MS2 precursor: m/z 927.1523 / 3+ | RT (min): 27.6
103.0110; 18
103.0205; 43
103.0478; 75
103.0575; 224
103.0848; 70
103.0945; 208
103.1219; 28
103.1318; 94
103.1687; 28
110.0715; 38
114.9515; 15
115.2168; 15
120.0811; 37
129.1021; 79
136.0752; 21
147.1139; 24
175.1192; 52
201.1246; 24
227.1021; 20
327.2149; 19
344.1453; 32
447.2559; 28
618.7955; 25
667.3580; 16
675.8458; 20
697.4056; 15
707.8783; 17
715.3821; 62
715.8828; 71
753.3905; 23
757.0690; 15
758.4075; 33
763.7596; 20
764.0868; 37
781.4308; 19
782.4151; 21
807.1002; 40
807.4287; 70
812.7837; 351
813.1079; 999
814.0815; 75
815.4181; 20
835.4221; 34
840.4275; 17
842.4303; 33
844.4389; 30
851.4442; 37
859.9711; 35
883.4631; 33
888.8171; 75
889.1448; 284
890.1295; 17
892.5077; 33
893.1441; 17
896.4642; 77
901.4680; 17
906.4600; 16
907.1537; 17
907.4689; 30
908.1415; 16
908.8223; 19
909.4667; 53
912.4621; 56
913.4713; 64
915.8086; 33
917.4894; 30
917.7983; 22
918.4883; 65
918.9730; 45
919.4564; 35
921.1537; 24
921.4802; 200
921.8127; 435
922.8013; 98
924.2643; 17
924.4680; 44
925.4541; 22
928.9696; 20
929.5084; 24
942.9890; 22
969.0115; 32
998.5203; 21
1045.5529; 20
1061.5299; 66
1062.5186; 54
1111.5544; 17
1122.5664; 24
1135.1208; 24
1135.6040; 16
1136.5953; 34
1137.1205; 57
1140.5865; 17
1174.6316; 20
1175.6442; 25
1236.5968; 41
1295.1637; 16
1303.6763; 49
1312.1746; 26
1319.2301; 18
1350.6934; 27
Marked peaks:
* 175.1192 = y(1)+
* 753.3905 = y(7)+
* 924.4680 = y(9)+
* 1061.5299 = y(10)+
* 715.3821 = y(13)++
* 815.4181 = y(15)++
* 912.4621 = y(17)++
* 969.0115 = y(18)++
* 344.1453 = b(3)+
* 1350.6934 = b(12)+
* 675.8458 = b(12)++
* 859.9711 = b(15)++
* 906.4600 = y(9)-H2O+
* 835.4221 = y(16)-NH3++
* 1136.5953 = y(21)-NH3++
* 851.4442 = b(15)-NH3++
* 201.1246 = a(2)+
* 921.1537 = precursor-H2O+++
* 921.4802 = precursor-NH3+++
* 110.0715 = Imm-H
* 120.0811 = Imm-F
* 136.0752 = Imm-Y
* 715.8828 = y(13)++ iso1
* 921.8127 = precursor-NH3+++ iso1
Candidate peptides:
1. DLDFPVRIHGAEIVRHGNGLAYSSR (confidence 90%)
Formula: C122H191N39O36; Matched intensity: 24%; Bonds covered: 9 of 24; From protein: Pantothenate synthetase (panC, B2UND0); Position in protein: 166-190; Taxon: Akkermansia muciniphila; Neutral mass: 2778.435 Da; Order not shown by the fragments: D1-D3, F4-R7, H9-G10, A11-E12, I13-R15, G17-N18, G19-S24

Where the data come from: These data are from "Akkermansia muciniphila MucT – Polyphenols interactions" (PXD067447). Taxonomy: Akkermansia muciniphila ATCC BAA-835. Sample conditions: strain: MucT (ATCC BAA-835); material: cells; medium: basal medium; treatment: vehicle control; time: 21 h. Enzyme: trypsin. Precursors were fragmented using HCD; instrument: Orbitrap Exploris 480.